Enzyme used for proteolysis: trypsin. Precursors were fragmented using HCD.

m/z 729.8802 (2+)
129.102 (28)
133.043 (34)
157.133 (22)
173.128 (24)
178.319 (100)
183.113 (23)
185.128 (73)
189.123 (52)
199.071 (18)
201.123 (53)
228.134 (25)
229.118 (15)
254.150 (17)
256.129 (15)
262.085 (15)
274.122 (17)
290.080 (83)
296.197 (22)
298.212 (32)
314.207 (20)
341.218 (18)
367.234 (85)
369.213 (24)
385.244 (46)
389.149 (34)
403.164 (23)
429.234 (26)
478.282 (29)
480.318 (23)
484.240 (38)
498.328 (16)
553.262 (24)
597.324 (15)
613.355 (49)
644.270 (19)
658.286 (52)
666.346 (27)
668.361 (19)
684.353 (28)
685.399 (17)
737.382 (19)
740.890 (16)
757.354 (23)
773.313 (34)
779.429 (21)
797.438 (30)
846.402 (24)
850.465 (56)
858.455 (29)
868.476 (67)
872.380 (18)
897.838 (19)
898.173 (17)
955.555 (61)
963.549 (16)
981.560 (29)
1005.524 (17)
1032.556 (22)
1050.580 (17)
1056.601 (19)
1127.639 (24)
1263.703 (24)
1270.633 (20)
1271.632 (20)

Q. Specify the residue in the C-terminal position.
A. Alanine, symbol A.

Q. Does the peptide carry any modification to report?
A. Yes. To report: carbamidomethylation on C11.

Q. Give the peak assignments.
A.
| m/z | ion |
|---|---|
| 189.123 | y2 |
| 846.402 | y8 |
| 185.128 | b2 |
| 298.212 | b3 |
| 385.244 | b4 |
| 498.328 | b5 |
| 613.355 | b6 |
| 797.438 | b8 |
| 868.476 | b9 |
| 981.560 | b10 |
| 1270.633 | b12 |
| 367.234 | b4-H2O |
| 480.318 | b5-H2O |
| 779.429 | b8-H2O |
| 850.465 | b9-H2O |
| 963.549 | b10-H2O |
| 157.133 | a2 |
| 256.129 | int. PSA |
| 296.197 | int. LSI-H2O |
| 314.207 | int. LSI |
| 369.213 | int. PSAL |
| 389.149 | int. C[Carbamidomethyl]EV |
| 403.164 | int. LC[Carbamidomethyl]E |
| 429.234 | int. LSID |
| 658.286 | int. PSALC[Carbamidomethyl]E |
| 133.043 | imm C(cam) |
| 1271.632 | b12 isotope |

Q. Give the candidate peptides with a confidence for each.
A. {"LALSIDPSALC[Carbamidomethyl]EVA": "high"}